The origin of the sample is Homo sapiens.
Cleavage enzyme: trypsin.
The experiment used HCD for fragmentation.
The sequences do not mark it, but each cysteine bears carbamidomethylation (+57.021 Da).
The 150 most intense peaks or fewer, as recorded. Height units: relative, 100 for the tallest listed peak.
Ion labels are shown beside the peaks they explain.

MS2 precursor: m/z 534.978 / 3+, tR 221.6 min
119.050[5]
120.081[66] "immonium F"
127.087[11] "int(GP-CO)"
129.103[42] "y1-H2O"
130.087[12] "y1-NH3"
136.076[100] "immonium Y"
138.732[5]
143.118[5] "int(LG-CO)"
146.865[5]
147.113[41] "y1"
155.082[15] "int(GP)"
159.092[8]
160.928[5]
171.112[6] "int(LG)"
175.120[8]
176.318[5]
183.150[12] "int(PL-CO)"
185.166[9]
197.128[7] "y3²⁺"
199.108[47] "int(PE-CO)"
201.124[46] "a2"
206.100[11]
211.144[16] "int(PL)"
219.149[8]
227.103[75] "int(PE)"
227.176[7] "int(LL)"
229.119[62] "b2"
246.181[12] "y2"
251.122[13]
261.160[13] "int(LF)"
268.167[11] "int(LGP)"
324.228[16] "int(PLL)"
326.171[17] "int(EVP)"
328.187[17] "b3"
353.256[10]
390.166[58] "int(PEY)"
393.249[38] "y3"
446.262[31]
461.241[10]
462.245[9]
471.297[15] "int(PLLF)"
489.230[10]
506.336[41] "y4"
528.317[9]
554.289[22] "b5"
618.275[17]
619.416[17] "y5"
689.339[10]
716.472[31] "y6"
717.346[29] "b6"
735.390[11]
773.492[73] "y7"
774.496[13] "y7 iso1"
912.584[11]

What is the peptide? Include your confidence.
VEVPEYLGPLLFVK
ID confidence: high

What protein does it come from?
Polyunsaturated fatty acid lipoxygenase ALOX15 (ALOX15, P16050), residues 51 to 64.